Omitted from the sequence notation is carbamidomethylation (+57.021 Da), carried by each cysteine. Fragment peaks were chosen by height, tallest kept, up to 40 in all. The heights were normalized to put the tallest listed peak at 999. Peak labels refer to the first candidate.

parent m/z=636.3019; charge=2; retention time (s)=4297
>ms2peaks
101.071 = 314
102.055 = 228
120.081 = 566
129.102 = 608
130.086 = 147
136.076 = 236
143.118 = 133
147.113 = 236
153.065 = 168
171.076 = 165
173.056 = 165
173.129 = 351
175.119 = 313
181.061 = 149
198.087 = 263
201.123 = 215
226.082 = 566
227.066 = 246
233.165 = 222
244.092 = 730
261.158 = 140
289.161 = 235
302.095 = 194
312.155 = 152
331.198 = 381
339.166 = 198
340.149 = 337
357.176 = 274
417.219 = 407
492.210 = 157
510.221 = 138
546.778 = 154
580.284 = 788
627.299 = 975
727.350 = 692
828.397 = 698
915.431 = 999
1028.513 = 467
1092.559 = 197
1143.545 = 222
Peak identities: 915.431 y_7; 627.299 precursor-18(2+); 580.284 y_4; 244.092 b_2; 828.397 y_6; 727.350 y_5; 120.081 immonium F; 226.082 b_2-18; 1028.513 y_8; 417.219 y_3; 173.129 int LS-28; 340.149 b_3-17; 101.071 a_1; 175.119 y_1; 357.176 b_3; 227.066 b_2-17; 136.076 immonium Y; 289.161 y_2; 1143.545 y_9; 201.123 int LS; 339.166 b_3-18
Candidates:
#1 QDLSTFYQNR 99%
Modified residues: none
Chemical formula: C55H82N16O19
Bonds covered: 9 of 9
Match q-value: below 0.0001
Residues whose order the peaks leave open: none

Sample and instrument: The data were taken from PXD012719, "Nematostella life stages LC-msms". Sample from Nematostella vectensis. Peptides were generated by digestion with trypsin. Precursors were fragmented using HCD; instrument: Q Exactive.